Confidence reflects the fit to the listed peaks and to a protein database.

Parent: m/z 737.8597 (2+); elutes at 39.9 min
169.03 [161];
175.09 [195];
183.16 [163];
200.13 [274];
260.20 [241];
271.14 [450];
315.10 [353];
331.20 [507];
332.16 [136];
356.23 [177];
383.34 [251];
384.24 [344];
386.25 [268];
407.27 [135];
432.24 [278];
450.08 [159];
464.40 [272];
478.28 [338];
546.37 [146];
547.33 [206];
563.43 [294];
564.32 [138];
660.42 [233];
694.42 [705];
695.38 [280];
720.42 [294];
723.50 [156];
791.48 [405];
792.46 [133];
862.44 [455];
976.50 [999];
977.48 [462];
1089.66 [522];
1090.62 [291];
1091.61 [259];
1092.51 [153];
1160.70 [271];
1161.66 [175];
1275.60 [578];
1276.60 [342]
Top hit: AQDAINAMIDAWR
Est. probability: 99%
Mods: none; Molecular formula: C63H99N19O20S; Error: +0.9 ppm; Cleavages seen: 10 of 12; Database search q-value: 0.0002; Measured neutral mass: 1473.705 Da; Stretches of unproven order: A1-Q2, A11-W12
Labelled peaks:
- 175.09: y1
- 183.16: b2-NH3
- 200.13: b2
- 315.10: b3
- 386.25: b4
- 432.24: y3
- 547.33: y4
- 660.42: y5
- 791.48: y6
- 792.46: y6+i
- 862.44: y7
- 976.50: y8
- 977.48: y8+i
- 1089.66: y9
- 1090.62: y9+i
- 1160.70: y10
- 1161.66: y10+i
- 1275.60: y11
- 1276.60: y11+i

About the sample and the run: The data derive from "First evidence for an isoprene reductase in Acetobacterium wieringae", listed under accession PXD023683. Sample details: organism: enrichment culture (Acetobacterium wieringae and Comamonas sp.); material: cells; medium: H2/bicarbonate minimal medium; treatment: no isoprene; time: 10 days. Cleavage enzyme: trypsin. Instrument: Orbitrap Fusion Lumos; fragmentation: HCD. The fragment scans are low resolution (about ±0.5 m/z).